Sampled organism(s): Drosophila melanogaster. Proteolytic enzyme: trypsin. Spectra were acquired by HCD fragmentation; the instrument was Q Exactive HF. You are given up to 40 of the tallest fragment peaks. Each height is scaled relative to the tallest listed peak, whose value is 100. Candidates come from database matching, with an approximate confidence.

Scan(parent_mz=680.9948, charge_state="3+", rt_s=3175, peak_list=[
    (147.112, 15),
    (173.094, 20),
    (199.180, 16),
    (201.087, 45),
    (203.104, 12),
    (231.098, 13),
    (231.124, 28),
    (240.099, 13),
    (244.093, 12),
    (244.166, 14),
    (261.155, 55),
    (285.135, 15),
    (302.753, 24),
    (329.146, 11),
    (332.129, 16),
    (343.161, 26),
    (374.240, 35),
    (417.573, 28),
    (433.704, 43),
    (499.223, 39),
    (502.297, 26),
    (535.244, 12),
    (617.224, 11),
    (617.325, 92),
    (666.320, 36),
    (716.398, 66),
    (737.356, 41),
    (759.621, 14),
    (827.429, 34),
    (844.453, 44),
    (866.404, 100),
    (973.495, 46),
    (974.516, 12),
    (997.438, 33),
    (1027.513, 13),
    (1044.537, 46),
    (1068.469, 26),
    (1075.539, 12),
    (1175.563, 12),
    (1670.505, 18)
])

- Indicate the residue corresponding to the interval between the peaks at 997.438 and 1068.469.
  The peaks are 71.031 apart, matching alanine (A) with residue mass 71.037.

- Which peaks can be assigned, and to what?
  147.112: y1 +K
261.155: y2 +N
374.240: y3 +L
502.297: y4 +Q
617.325: y5 +D
716.398: y6 +V
844.453: y7 +Q
973.495: y8 +E
1044.537: y9 +A
1175.563: y10 +M
666.320: b6
737.356: b7 +A
866.404: b8 +E
433.704: b8++
997.438: b9 +M
499.223: b9++
1068.469: b10 +A
827.429: y7-NH3
1027.513: y9-NH3
240.099: b4-NH3++
173.094: int. AE-CO
201.087: int. AE
244.093: int. DQ
329.146: int. AEQ
332.129: int. AEM
343.161: int. QVD

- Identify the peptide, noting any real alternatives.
  KHN(deam)DAVAEMAEQVDQLNK
Estimated confidence: very likely
Other possibilities: -